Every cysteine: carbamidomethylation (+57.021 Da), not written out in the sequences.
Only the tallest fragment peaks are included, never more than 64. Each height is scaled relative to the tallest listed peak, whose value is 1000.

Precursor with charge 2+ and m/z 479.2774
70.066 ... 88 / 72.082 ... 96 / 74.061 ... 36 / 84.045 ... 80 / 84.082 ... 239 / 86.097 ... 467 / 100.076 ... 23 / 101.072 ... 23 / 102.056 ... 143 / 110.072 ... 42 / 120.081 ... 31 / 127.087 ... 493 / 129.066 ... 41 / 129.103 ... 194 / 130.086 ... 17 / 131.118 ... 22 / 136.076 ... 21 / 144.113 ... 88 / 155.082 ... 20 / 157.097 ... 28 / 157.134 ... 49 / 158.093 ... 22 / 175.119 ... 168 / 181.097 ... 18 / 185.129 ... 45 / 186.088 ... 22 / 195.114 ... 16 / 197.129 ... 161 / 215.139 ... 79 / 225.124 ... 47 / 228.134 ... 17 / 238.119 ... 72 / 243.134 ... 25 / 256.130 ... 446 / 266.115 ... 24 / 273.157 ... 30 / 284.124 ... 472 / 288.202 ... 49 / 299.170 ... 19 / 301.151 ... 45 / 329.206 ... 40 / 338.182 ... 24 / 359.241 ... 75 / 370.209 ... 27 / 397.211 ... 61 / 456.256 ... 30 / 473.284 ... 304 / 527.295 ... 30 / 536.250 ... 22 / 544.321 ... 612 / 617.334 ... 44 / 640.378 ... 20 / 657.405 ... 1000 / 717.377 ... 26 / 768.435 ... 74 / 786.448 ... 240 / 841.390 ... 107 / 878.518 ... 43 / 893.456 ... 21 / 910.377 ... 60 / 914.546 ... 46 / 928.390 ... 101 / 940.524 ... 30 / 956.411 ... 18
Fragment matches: 84.045 (imm. E-H2O); 86.097 (imm. L/I); 102.056 (imm. E); 144.113 (a1); 157.134 (internal LA-CO); 158.093 (y1-NH3); 175.119 (y1); 185.129 (internal LA); 186.088 (internal AN); 215.139 (internal EL-CO); 225.124 (internal EL-H2O); 243.134 (internal EL); 273.157 (a2); 284.124 (b2-NH3); 288.202 (y2); 299.170 (internal LAN); 301.151 (b2); 329.206 (y6²⁺); 359.241 (y3); 370.209 (internal LANA); 397.211 (b3-NH3); 456.256 (y4-NH3); 473.284 (y4); 527.295 (y5-NH3); 544.321 (y5); 640.378 (y6-NH3); 657.405 (y6); 768.435 (y7-H2O); 786.448 (y7)
Peptide call: K(+43.01)ELANAIR
Est. probability: 0.80
Other candidates: (+43.01)-KELANAIR, 0.10
The peaks do not settle the modification site.
Neutral mass: 956.540 Da

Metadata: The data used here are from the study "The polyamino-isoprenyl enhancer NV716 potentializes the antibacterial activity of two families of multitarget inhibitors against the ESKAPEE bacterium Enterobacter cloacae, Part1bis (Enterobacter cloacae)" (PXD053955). The specimen is from Enterobacter cloacae. Recorded for this sample: strain: ATCC 23355; material: cell lysate; extract: streptavidin enrichment of click-labelled proteins. Enzymatic digestion was performed using trypsin. Spectra from Q Exactive Plus. The peak lists were processed by MaxQuant, which moves fragments of known charge to their 1+ m/z.